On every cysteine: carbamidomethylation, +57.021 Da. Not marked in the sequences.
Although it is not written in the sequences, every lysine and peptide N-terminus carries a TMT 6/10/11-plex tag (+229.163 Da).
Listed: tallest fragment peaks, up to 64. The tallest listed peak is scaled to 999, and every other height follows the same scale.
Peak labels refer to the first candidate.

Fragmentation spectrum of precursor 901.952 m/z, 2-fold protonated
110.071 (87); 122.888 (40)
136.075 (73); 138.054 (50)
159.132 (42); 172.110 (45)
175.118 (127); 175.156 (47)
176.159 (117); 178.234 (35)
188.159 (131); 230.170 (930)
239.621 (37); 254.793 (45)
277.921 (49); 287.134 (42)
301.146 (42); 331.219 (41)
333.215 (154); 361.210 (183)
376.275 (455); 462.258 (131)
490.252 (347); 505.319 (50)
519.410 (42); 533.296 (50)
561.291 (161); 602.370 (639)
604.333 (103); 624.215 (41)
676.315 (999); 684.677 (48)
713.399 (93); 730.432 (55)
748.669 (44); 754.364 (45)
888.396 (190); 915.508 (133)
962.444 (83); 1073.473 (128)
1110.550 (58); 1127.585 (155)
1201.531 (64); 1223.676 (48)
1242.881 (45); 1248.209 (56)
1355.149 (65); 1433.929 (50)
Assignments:
376.275 y1
505.319 y2
602.370 y3
730.432 y4
915.508 y6
1127.585 y8
361.210 b1
490.252 b2
561.291 b3
676.315 b4
888.396 b6
1073.473 b8
1201.531 b9
713.399 y4-NH3
333.215 a1
462.258 a2
533.296 a3
230.170 cleaved tag
Candidates, best first:
- MEADPDGQQPEK	almost certain
Modified residues: only the fixed ones | Calculated monoisotopic mass: 1801.8922 Da | Backbone bonds with an ion: 9 of 11 | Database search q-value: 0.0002 | Precursor neutral mass: 1801.889 Da

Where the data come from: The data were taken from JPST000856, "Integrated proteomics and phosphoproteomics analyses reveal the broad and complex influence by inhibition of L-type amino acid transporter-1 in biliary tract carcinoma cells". The sample derives from Homo sapiens. The sample: strain: KKU-213; material: biliary tract cancer cells; extract: whole proteome. The proteins were cleaved with trypsin. The instrument used was Q Exactive.